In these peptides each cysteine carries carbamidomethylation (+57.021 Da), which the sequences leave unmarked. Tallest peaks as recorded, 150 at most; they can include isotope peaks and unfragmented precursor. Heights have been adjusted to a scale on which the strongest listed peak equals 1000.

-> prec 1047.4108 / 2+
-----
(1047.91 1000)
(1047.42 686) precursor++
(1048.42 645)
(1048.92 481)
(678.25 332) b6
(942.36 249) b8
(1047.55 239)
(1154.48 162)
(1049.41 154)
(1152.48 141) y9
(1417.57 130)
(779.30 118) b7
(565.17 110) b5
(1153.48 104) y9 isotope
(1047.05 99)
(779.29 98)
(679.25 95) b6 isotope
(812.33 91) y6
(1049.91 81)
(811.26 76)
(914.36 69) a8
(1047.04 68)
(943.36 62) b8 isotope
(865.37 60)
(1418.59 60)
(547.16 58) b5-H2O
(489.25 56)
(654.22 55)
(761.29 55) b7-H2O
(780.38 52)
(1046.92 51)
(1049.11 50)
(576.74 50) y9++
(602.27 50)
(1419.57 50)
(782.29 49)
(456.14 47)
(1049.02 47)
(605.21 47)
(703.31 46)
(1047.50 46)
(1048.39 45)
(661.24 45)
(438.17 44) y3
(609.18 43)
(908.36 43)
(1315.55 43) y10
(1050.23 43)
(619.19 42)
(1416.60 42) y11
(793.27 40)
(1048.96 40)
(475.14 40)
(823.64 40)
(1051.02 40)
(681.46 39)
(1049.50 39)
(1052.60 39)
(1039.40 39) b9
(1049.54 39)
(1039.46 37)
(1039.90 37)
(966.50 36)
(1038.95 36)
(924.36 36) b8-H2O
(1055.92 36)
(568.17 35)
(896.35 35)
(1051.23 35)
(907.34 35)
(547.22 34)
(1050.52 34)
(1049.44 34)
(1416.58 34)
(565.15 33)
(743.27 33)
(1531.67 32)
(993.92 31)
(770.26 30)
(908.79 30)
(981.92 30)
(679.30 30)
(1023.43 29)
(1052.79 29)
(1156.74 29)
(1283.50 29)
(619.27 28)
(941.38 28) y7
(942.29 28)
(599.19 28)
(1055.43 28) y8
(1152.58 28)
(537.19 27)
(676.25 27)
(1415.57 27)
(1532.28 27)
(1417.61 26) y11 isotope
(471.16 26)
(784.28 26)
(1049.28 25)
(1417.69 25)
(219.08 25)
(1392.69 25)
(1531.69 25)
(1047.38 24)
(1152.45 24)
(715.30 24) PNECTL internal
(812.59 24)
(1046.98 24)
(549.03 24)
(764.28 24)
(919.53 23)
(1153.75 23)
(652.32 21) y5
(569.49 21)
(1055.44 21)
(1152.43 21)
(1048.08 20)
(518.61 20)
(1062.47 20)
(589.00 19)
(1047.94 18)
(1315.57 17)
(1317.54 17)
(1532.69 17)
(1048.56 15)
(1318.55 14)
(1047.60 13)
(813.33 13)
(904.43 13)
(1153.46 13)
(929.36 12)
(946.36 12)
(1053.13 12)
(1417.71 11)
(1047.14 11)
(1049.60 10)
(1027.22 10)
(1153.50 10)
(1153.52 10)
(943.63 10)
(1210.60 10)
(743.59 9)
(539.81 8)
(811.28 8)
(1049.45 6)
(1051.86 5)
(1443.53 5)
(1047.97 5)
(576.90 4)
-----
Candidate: CGTDMITYPNECTLCMK 99%
Modifications: only the fixed ones; Share of listed intensity explained: 28%; Cleavages seen: 9 of 16; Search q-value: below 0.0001; Termini: one end was not made by the enzyme

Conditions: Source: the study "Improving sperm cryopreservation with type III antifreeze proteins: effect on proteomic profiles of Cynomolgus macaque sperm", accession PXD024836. Conditions of this sample: organism: Macaca fascicularis; material: sperm. The peptides come from proteins digested with trypsin. Analysis was carried out on timsTOF Pro.